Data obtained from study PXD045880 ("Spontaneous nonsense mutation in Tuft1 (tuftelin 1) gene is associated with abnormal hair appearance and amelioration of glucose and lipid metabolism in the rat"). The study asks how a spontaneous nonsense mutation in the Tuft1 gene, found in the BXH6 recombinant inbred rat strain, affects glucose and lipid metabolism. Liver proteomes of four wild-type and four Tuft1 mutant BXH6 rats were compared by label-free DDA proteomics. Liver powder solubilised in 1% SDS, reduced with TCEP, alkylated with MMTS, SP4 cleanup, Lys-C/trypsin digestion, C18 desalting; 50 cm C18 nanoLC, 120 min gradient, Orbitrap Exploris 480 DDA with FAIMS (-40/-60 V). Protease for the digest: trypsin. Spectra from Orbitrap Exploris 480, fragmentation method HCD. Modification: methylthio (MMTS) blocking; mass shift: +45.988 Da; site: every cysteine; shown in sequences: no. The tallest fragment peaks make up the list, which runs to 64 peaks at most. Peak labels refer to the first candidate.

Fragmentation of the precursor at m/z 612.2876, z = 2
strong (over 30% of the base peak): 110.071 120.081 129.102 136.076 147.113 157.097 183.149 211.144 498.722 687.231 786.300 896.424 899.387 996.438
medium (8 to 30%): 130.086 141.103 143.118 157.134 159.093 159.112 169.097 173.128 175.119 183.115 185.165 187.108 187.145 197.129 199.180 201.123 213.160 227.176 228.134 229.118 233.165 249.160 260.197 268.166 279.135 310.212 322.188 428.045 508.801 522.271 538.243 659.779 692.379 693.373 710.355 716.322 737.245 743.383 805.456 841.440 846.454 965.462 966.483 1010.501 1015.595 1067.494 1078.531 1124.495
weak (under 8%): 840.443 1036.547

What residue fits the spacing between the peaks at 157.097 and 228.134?
The match is alanine (A): gap 71.037, residue mass 71.037.

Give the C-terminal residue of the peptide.
Lysine (K)

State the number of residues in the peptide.
Its length is 11 residues.

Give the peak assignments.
{"129.102": "a2", "130.086": "y1-NH3", "141.103": "int AP-CO", "147.113": "y1", "157.097": "b2", "169.097": "int AP", "183.149": "int PL-CO", "185.165": "int LV-CO", "211.144": "int PL", "213.160": "int LV", "228.134": "b3", "260.197": "y2", "310.212": "int PLV", "428.045": "int CCE", "498.722": "y8++", "687.231": "y5", "737.245": "int PLVCCE", "786.300": "y6", "899.387": "y7", "996.438": "y8", "1124.495": "y10"}

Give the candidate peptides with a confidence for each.
VGAPLVCCEIK
Certainty: 0.99

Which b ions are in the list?
b2 and b3.

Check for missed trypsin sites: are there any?
Missed cleavages: none.

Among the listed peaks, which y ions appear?
y1, y2, y5, y6, y7, y8 and y10.